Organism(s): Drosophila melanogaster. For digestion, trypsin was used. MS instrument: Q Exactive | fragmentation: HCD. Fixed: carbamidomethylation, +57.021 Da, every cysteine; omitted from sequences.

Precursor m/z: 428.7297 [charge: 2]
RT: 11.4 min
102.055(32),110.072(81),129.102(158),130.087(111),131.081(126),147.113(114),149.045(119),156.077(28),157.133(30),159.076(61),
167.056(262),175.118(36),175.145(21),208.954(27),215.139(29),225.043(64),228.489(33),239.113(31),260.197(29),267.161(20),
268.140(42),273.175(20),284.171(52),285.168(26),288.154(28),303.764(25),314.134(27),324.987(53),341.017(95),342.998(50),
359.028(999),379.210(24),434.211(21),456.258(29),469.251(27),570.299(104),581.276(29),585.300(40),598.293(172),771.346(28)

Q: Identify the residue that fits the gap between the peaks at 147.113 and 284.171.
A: The gap comes to 137.058. The residue that fits is histidine (H), residue mass 137.059.

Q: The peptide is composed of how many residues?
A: 8 amino acid residues.

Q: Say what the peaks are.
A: {"102.055": "E immonium", "110.072": "H immonium", "129.102": "y(1)-H2O", "130.087": "y(1)-NH3", "131.081": "a(2)", "147.113": "y(1)", "159.076": "b(2)", "284.171": "y(2)", "456.258": "y(4)", "585.300": "y(5)"}

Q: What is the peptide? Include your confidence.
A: {"SALEATHK": "confident, 98%"}

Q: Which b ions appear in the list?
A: b2.

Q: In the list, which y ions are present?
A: y1, y2, y4 and y5.